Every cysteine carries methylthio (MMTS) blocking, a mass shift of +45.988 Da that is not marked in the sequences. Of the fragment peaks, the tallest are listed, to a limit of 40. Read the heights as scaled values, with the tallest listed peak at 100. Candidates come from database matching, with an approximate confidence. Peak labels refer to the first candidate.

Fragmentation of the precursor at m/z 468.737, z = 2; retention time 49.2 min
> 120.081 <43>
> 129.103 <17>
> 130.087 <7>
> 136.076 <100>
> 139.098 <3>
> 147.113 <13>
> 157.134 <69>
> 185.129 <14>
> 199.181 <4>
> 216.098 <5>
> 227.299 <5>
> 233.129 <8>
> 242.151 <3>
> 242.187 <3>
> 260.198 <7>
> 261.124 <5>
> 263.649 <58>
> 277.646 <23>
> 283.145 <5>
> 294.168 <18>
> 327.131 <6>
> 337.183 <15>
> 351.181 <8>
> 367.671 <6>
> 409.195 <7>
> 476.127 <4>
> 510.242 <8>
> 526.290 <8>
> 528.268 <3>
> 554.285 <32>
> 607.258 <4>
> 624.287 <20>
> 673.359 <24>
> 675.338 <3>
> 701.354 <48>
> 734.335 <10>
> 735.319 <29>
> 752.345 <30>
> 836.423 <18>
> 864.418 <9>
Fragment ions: y1-H2O (129.103), y1-NH3 (130.087), y1 (147.113), a2 (157.134), b2 (185.129), y2-H2O (242.187), y2 (260.198), y6-H2O^2 (367.671), y3 (409.195), y4 (510.242), y5-NH3 (607.258), y5 (624.287), y6-H2O (734.335), y6-NH3 (735.319), y6 (752.345)
Potential peptides: {"ALQNTCLK": "near certain"}
Calculated mass: 935.4569 Da; Matched intensity: 35%; Bond coverage: 6 of 7; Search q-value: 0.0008; Order not shown by the fragments: A1-L2

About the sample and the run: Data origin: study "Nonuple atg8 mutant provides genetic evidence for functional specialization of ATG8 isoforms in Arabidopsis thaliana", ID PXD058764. Organism: Arabidopsis thaliana. The enzyme used for digestion was trypsin. The measurements used Orbitrap Exploris 480 as the mass spectrometer and HCD for fragmentation.